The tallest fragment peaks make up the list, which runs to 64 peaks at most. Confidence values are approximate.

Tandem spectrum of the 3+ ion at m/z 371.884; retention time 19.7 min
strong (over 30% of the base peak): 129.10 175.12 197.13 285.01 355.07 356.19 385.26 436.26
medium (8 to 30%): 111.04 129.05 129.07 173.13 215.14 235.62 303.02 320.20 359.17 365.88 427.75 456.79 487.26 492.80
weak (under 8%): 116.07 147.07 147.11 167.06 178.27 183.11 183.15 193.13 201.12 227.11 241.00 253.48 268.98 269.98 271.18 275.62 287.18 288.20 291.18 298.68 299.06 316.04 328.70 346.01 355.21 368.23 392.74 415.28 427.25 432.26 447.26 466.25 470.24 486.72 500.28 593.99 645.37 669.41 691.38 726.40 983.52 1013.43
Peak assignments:
y1 175.12
y3++ 193.13
a2 215.14
y2-NH3 271.18
y2 288.20
b5-H2O++ 298.68
y5++ 328.70
b6-H2O++ 356.19
internal SRD 359.17
precursor-H2O+++ 365.88
y3-NH3 368.23
y3 385.26
y7-H2O++ 427.25
y7-NH3++ 427.75
y7++ 436.26
internal KSRD 487.26
y8++ 492.80
y4 500.28
y6-NH3 726.40
Possible identities: {"EIKSRDPIR": 0.99}
Formula: C47H84N16O15; Monoisotopic mass: 1112.6302 Da; Intensity explained: 43%; Bond coverage: 7 of 8; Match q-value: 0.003; Protein match: DNA-directed RNA polymerases I, II, and III subunit RPABC4 (POLR2K, P53803); Measured neutral mass: 1112.630 Da; Order not shown by the fragments: K3-S4

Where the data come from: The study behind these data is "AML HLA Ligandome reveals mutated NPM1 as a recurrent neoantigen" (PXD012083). Taxon: Homo sapiens. Recorded for this sample: clinical group: acute myeloid leukemia; extract: HLA-bound peptides (immunoprecipitation). Was there a digestion step? No, the peptides were measured without protease treatment. Fragmentation: HCD.